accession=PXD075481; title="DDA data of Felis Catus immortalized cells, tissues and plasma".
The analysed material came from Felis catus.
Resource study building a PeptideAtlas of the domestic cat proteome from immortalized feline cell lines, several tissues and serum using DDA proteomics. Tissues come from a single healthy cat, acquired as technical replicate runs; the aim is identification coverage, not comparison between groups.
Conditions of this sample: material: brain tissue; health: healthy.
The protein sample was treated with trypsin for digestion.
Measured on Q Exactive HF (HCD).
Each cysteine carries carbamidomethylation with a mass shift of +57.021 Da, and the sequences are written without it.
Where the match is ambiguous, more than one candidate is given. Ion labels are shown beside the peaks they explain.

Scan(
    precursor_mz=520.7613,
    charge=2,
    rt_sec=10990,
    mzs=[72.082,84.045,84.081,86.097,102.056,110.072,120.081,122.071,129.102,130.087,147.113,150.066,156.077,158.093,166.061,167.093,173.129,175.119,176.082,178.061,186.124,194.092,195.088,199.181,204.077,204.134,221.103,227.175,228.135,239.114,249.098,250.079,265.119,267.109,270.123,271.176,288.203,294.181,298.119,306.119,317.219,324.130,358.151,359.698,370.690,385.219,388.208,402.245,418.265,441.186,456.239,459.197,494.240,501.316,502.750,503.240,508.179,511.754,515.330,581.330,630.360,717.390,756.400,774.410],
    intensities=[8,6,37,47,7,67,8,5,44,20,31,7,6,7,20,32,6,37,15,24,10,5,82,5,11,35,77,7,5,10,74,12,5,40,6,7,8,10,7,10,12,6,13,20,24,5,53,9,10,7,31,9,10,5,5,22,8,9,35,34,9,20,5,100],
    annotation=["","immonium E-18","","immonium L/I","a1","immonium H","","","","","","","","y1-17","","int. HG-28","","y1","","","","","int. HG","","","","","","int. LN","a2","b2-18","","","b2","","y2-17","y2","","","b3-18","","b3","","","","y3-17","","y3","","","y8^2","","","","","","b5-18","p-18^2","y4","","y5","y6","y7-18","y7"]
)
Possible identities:
1. EHGSDLNLR, secure, 99%
Formula: C42H69N15O16
Intensity explained: 51%
Cleavages seen: 8 of 8
Source protein: Glucose-6-phosphate isomerase (GPI, A0ABI7XMM7)
Residues: 99-107
Protein's organism: Felis catus
Measured neutral mass: 1039.508 Da